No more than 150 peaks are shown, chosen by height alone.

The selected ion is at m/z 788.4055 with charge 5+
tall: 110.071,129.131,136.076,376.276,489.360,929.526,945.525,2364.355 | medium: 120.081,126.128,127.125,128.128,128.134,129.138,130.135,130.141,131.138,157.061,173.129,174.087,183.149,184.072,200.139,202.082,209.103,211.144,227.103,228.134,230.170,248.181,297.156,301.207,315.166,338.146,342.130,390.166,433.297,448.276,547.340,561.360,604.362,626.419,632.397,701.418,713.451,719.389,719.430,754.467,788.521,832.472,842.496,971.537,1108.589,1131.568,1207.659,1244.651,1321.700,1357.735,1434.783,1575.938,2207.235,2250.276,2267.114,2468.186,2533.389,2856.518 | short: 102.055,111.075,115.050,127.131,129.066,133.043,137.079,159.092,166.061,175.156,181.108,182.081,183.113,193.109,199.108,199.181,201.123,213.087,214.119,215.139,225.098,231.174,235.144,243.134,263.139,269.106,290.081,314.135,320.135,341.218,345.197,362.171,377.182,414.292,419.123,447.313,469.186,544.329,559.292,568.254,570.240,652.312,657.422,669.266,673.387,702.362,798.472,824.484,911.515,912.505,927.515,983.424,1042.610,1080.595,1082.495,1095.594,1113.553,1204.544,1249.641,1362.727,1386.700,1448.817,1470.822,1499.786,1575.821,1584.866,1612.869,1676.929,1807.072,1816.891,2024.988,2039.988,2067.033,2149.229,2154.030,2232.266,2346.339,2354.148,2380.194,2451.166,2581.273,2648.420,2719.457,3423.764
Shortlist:
- NSIEAHMEAVHADWK[TMT6plex]EYLNLLIC[Carbamidomethyl]EESHLK[TMT6plex] (99%)
Elemental formula: C169[13C]8H275N43[15N]2O52S2; Error: +0.1 ppm; From protein: Periplakin (PPL, O60437); Location: 289-317; Protein's organism: Homo sapiens; Neutral mass: 3936.991 Da; Order taken from the database: N1-S2, E4-A5, M7-A9, W14-L18
Marked peaks:
102.055: E immonium
110.071: H immonium
111.075: H immonium 13C
126.128: tag reporter
127.125: tag reporter
127.131: tag reporter
128.128: tag reporter
128.134: tag reporter
129.131: tag reporter
129.138: tag reporter
130.135: tag reporter
130.141: tag reporter
131.138: tag reporter
133.043: C(cam) immonium
136.076: Y immonium
137.079: Y immonium 13C
159.092: W immonium
174.087: a(2)
184.072: b(2)-H2O
202.082: b(2)
230.170: intact tag
231.174: intact tag 13C
297.156: b(3)-H2O
315.166: b(3)
320.135: int. EAH-H2O
338.146: int. EAH
341.218: int. LNL
376.276: y(1)
419.123: int. C[Carbamidomethyl]EE
469.186: int. EAHM
489.360: y(2)
626.419: y(3)
652.312: b(6)
673.387: int. WK[TMT6plex]E
713.451: y(4)
824.484: y(5)-H2O
842.496: y(5)
971.537: y(6)
983.424: b(9)
1082.495: b(10)
1113.553: y(7)-H2O
1131.568: y(7)
1244.651: y(8)
1357.735: y(9)
1470.822: y(10)
1584.866: y(11)
2354.148: b(18)
2451.166: b(19)-NH3
2468.186: b(19)
2533.389: y(16)
2581.273: b(20)
2648.420: y(17)
2719.457: y(18)
2856.518: y(19)
3423.764: y(24)

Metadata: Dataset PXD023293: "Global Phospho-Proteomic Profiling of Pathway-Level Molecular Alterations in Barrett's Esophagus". In terms of species, the sample is from Homo sapiens. Recorded for this sample: material: esophageal biopsy; multiplexed: Barrett's esophagus, paired adjacent normal and non-Barrett's control biopsies. Enzymatic digestion was performed using trypsin. Instrument: Q Exactive HF-X. Peaks come from MaxQuant's processed lists, in which most multiply charged fragments are given as 1+.